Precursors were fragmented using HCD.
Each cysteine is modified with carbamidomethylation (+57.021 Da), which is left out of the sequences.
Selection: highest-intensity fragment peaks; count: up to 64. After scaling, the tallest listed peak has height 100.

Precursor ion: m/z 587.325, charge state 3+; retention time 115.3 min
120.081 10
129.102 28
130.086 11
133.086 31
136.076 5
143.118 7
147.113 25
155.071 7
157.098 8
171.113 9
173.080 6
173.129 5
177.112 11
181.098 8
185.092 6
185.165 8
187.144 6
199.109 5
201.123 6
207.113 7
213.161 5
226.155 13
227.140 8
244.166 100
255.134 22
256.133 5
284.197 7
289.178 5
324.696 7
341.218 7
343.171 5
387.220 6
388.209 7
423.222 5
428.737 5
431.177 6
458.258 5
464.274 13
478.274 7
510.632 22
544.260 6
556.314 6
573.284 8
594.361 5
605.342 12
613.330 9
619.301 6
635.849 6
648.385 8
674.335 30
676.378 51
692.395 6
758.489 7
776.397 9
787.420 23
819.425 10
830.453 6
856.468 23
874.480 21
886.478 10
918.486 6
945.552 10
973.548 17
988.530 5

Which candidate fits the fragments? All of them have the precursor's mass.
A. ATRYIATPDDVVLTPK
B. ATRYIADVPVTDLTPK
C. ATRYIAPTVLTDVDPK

C. Matched ions (b and y): 6 for A, 5 for B and 11 for C.

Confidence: almost certain, 99%
Peak identities:
y1 147.11
y2 244.17
y4 458.26
y5 573.28
y6 674.34
y7 787.42
b5 605.34
b6 676.38
b7++ 387.22
b8 874.48
b9 973.55
y1-H2O 129.10
y1-NH3 130.09
y2-H2O 226.16
y2-NH3 227.14
b8-H2O 856.47
b8-H2O++ 428.74
b9-H2O++ 478.27
a6 648.39
a9 945.55
internal PT-CO 171.11
internal TV-CO 173.13
internal PT-H2O 181.10
internal VL-CO 185.17
internal PT 199.11
internal TV 201.12
internal VL 213.16
internal TDVD 431.18
immonium Y 136.08